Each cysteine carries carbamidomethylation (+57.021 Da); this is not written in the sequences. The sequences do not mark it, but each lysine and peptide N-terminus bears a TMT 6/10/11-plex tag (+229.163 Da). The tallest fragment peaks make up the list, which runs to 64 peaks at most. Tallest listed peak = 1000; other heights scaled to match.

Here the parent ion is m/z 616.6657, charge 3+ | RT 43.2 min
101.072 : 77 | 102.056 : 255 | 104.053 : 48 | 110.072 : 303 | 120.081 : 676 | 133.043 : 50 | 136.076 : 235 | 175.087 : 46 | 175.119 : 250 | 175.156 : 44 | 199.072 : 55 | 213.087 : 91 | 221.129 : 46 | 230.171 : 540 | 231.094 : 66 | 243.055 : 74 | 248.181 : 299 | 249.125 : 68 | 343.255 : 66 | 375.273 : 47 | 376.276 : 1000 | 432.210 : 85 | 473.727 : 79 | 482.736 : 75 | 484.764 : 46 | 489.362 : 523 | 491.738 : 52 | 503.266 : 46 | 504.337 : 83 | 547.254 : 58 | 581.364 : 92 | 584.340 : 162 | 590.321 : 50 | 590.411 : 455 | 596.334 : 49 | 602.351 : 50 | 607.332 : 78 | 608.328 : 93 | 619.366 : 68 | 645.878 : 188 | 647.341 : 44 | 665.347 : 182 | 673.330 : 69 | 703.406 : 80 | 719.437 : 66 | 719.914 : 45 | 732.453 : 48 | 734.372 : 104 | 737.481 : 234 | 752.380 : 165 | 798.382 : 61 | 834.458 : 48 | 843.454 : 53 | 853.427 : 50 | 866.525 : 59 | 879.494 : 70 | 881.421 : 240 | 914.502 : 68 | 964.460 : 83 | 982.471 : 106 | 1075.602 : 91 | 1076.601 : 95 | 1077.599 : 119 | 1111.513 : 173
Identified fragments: imm E (102.06) | imm F (120.08) | int. FT-CO (221.13) | whole tag (230.17) | int. FT (249.13) | y1 (376.28) | y2 (489.36) | b4-H2O (590.32) | y3 (590.41) | b4 (608.33) | b5-H2O (647.34) | b5 (665.35) | b6-H2O (734.37) | y4 (737.48) | b6 (752.38) | a7 (853.43) | y5 (866.53) | b7 (881.42) | b8-H2O (964.46) | b8 (982.47) | b9 (1111.51)
Call: FSGSGSETEFTLK
Confidence: 99%
Formula: C77[13C]8H132N16[15N]2O27
Mass error: +1.9 ppm
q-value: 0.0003
Precursor neutral mass: 1846.975 Da
Order not fixed by the main ion series: F1-S4

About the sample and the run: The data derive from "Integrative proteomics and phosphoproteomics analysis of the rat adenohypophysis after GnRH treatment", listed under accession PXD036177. The specimen is from Rattus norvegicus. The sample: material: adenohypophysis; multiplexed conditions: negative control and GnRH (gonadorelin) treated. Proteins were digested with trypsin. Acquisition: HCD on Q Exactive HF.